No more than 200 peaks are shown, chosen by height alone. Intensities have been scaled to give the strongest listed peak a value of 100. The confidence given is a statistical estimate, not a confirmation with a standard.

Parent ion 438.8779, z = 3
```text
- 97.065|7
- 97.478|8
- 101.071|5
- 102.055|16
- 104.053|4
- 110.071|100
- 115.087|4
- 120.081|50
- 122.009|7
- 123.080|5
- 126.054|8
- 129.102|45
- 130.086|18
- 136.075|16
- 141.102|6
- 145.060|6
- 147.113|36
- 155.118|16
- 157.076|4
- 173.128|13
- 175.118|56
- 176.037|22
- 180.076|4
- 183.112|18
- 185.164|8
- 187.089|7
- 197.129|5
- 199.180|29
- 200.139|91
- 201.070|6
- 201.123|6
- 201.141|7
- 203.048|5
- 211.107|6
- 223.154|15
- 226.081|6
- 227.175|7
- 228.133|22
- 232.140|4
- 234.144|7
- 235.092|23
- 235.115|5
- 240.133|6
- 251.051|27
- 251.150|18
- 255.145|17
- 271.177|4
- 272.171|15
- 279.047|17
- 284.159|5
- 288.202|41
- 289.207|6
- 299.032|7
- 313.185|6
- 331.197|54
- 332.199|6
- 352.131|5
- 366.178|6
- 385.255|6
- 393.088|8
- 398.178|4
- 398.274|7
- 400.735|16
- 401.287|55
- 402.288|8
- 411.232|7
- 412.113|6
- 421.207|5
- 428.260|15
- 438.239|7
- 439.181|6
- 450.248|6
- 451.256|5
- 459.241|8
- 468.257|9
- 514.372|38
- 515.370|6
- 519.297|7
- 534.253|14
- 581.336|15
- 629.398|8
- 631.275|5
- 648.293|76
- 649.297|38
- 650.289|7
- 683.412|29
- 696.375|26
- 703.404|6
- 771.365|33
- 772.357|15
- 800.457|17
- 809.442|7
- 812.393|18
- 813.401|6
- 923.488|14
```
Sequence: IC[+45.9877]ENLDIHPSK (prob. 99%)
Mods: methylthio (MMTS) blocking on C2; Calculated mass: 1313.6108 Da; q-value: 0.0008; From protein: Ribose-phosphate pyrophosphokinase 5 (PRS5, Q12265); Protein positions: 21-31
Peak annotations: 147.113 y1 +K, 234.144 y2 +S, 331.197 y3 +P, 468.257 y4 +H, 581.336 y5 +I, 696.375 y6 +D, 809.442 y7 +L, 923.488 y8 +N, 129.102 y1-H2O, 130.086 y1-NH3, 313.185 y3-H2O, 450.248 y4-H2O, 235.092 a2, 366.178 int DIH, 393.088 int C[+45.9877]EN, 102.055 Imm-E, 110.071 Imm-H, 332.199 y3 13C

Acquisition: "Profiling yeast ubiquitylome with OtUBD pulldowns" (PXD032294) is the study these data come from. The sample material stems from Saccharomyces cerevisiae. Yeast grown in YPD to mid-log phase and lysed by cryogrinding with NEM. Lysate was native or urea-denatured, then pulled down with OtUBD or control resin and eluted with glycine pH 2.5. Proteins were MMTS-alkylated, trypsin-digested and analysed by LC-MS/MS on a Q Exactive. The protease used was trypsin. Spectrometer: Q Exactive.